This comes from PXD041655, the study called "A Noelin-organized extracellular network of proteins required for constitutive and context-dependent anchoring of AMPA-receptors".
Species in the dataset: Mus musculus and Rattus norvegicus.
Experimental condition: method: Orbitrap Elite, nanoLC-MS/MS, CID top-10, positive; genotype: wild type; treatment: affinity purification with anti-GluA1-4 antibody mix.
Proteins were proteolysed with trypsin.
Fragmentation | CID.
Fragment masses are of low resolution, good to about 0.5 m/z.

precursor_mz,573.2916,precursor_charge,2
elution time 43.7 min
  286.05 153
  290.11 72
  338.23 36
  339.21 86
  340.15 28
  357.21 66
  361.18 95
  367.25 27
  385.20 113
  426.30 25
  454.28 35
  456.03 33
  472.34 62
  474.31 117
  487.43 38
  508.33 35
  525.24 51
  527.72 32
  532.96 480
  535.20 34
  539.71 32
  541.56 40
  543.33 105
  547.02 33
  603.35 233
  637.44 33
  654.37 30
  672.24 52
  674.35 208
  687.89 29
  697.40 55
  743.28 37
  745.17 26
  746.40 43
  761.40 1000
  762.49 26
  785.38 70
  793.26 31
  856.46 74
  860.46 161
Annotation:
y2: 290.11
y3: 361.18
y4: 474.31
y5: 603.35
y6: 674.35
y7: 761.40
y8: 860.46
b3: 286.05
b4: 385.20
b5: 472.34
b6: 543.33
b7: 672.24
b8: 785.38
b9: 856.46
y7-H2O: 743.28
b4-H2O: 367.25
b5-H2O: 454.28
b6-H2O: 525.24
b7-H2O: 654.37
a4: 357.21
y7 iso1: 762.49
Peptide: GDLVSAEIAS[+27.9949]R, 90%
Modifications: formylation on S10
Calculated mass: 1144.5724 Da
Error: -3.3 ppm
Intensity explained: 71%
Cleavages seen: 7 of 10
Neutral mass: 1144.569 Da
Residues whose order the peaks leave open: G1-L3, S10-R11